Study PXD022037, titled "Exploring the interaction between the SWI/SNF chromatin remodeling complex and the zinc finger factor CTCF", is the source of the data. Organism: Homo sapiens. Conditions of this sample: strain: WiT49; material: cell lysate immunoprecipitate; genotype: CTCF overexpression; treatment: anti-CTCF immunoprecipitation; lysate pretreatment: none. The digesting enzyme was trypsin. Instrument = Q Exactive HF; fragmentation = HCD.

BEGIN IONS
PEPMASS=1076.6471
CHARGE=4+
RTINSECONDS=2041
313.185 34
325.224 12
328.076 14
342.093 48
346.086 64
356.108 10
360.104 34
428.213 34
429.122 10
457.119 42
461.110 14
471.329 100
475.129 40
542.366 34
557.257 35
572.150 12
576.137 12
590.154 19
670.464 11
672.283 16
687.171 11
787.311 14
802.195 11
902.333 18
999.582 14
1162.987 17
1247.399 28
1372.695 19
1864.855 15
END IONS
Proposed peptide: [Carbamidomethyl]-LAADEDDDDDDEEDDDEDDDDDDFDDEEAEEKAPVKK
Certainty: low, 40%
Other contenders: another sequence or form - low, 60%
Peak annotations:
313.185 b3
325.224 internal PVK
342.093 internal DED-H2O
346.086 internal DDD
360.104 internal DED
428.213 b4
471.329 y4
475.129 internal DEDD
542.366 y5
557.257 b5
670.464 y6
672.283 b6
787.311 b7
902.333 b8
999.582 y9
1162.987 y20++
1372.695 y12
1864.855 y16